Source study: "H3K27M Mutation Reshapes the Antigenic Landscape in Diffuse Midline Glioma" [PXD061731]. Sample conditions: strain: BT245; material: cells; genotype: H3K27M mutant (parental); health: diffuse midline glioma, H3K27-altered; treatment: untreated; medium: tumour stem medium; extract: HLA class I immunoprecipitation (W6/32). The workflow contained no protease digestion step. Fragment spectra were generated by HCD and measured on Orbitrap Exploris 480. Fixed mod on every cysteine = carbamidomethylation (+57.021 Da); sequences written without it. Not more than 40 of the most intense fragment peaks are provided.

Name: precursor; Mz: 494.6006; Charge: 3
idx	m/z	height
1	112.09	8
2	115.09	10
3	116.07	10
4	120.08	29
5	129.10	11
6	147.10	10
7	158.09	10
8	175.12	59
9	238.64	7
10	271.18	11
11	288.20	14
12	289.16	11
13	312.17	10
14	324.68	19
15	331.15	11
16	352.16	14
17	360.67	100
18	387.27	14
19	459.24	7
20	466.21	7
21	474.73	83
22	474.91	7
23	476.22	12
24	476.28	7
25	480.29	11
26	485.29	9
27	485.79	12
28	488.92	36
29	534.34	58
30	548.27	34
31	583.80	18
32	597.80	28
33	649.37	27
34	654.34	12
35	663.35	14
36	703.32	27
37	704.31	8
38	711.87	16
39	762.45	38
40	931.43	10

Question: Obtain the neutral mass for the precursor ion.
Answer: M = (m/z − 1.00728) × 3 = 1480.780 Da.

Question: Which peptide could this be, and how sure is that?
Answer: RYREDLDFVLR (confidence 99%)

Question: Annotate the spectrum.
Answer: imm. R-NH3 (112.09), imm. F (120.08), y1-NH3+ (158.09), y1+ (175.12), b3++ (238.64), y2-NH3+ (271.18), y2+ (288.20), b5-NH3++ (352.16), b5++ (360.67), y3+ (387.27), b7++ (474.73), p-NH3+++ (488.92), y4+ (534.34), b8++ (548.27), b9++ (597.80), y5+ (649.37), b10++ (654.34), y10++ (663.35), b5-NH3+ (703.32), y6+ (762.45), b7-NH3+ (931.43)

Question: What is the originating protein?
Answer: Multidrug resistance-associated protein 1 (ABCC1, P33527), residues 1301 to 1311.

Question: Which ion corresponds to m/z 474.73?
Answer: m/z 474.73: b7++, the first 7 residues (RYREDLD), charge 2+.